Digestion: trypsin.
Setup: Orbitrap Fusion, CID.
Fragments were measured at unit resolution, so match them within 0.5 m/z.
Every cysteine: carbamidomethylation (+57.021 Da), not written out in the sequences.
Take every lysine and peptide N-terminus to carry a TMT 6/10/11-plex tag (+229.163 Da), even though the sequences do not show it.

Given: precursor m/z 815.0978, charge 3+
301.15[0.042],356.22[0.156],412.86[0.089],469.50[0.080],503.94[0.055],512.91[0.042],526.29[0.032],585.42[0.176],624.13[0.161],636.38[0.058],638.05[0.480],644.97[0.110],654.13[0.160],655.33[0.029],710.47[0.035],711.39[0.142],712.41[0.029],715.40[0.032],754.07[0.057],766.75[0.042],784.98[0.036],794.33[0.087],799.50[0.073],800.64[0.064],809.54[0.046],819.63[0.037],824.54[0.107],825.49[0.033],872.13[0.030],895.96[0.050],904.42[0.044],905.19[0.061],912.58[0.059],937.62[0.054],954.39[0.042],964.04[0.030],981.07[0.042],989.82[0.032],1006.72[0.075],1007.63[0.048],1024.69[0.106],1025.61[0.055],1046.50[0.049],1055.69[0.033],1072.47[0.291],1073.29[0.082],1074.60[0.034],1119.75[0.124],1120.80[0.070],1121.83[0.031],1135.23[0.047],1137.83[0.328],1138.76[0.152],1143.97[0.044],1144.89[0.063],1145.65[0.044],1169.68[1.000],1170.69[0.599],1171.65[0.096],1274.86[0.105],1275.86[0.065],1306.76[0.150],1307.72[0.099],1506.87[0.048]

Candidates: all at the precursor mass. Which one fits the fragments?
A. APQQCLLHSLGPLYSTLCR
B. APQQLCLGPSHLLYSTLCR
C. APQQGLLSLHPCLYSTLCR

It's C: APQQGLLSLHPCLYSTLCR.

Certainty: 99%
Assignments:
1169.68  y9
1170.69  y9 M+1
638.05  b10²⁺
1137.83  b9
1072.47  y8 or y18²⁺
585.42  y9²⁺
654.13  y10²⁺
356.22  b5²⁺
1138.76  b9 M+1
1306.76  y10
711.39  b5
1119.75  b9-H2O
644.97  y10-H2O²⁺
824.54  b6
1024.69  b8
1274.86  b10
1307.72  y10 M+1
412.86  b6²⁺
1006.72  b8-H2O
799.50  y6
1275.86  b10 M+1
912.58  y7
636.38  y5
754.07  y12²⁺
1025.61  b8 M+1
937.62  b7
1506.87  y12
1135.23  b18²⁺
766.75  b12²⁺
710.47  y11²⁺
825.49  b6 M+1
526.29  b3
712.41  b5 M+1